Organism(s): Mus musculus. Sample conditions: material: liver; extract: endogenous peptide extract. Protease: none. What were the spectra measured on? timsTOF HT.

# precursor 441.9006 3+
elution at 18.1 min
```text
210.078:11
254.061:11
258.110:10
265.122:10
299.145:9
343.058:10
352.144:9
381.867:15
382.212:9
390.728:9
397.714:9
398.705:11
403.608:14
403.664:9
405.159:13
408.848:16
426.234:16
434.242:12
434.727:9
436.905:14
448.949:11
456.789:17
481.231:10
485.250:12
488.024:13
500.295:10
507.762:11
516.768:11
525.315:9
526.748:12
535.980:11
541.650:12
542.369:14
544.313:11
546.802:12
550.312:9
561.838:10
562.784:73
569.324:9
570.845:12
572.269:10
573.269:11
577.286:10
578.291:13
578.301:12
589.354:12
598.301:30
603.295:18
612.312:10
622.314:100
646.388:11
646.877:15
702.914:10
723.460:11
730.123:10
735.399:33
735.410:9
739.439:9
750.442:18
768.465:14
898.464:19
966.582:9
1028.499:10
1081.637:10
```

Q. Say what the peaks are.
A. 485.250 [y3 +RFY], 622.314 [y4 +H], 735.399 [y5 +L], 898.464 [y6 +Y], 562.784 [y8^2 +PE], 598.301 [y9^2 +A], 426.234 [b4]

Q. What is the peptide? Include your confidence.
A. KAPEYLHRFY (confidence 99%)

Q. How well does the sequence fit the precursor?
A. That is an error of +2.1 ppm, since the calculated m/z is 441.8997.

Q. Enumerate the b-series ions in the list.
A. b4.